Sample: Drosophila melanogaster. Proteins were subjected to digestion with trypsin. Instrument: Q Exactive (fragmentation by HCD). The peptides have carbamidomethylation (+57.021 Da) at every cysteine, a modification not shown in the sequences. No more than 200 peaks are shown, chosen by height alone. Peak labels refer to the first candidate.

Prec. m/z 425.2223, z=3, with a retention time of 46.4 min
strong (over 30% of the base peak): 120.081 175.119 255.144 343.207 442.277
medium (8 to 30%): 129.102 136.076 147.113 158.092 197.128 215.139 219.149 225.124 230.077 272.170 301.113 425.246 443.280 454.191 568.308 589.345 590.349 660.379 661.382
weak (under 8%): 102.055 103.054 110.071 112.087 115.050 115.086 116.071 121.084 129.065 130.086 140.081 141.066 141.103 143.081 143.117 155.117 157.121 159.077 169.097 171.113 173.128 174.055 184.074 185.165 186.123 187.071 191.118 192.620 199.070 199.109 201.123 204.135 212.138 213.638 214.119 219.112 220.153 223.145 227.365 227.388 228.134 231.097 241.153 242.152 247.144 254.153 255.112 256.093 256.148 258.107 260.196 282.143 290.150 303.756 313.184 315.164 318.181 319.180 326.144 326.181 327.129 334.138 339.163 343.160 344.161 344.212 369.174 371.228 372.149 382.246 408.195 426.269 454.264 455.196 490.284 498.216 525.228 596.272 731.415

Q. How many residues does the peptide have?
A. 13 residues.

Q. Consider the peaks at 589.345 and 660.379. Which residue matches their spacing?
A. The peaks are 71.034 apart, matching alanine (A) with residue mass 71.037.

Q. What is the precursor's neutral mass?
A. First m/z − 1.00728, then × 3: 1272.645 Da.

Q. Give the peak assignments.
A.
y1 175.119
y2 272.170
y3 343.207
y4 442.277
y5 589.345
y6 660.379
y7 731.415
y1-NH3 158.092
y2-NH3 255.144
y3-NH3 326.181
b2-H2O 225.124
b3-H2O 282.143
b4-H2O 339.163
b5-H2O 454.191
b6-H2O 525.228
b7-H2O 596.272
a1 102.055
a2 215.139
GG internal 115.050
AA-CO internal 115.086
AP-CO internal 141.103
AA internal 143.081
LG-CO internal 143.117
DA-CO internal 159.077
AP internal 169.097
LG internal 171.113
DA internal 187.071
AF-CO internal 191.118
AAA internal 214.119
AF internal 219.112
FV-CO internal 219.149
LGG internal 228.134
GGD internal 230.077
FV internal 247.144
DAA internal 258.107
AAF internal 290.150
GGDA internal 301.113
AFV internal 318.181
LGGD internal 343.160
immonium R-NH3 112.087
immonium F 120.081
immonium F 13C 121.084
FV-CO internal 13C 220.153
y2-NH3 13C 256.148
LGGD internal 13C 344.161
y3 13C 344.212
y4 13C 443.280
b5-H2O 13C 455.196
y5 13C 590.349
y6 13C 661.382

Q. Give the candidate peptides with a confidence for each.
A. ELGGDAAAFVAPR (99%)

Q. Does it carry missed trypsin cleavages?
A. No site was missed.

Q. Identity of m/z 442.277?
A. For m/z 442.277, the assignment is y4: the last 4 residues (VAPR), charge 1+.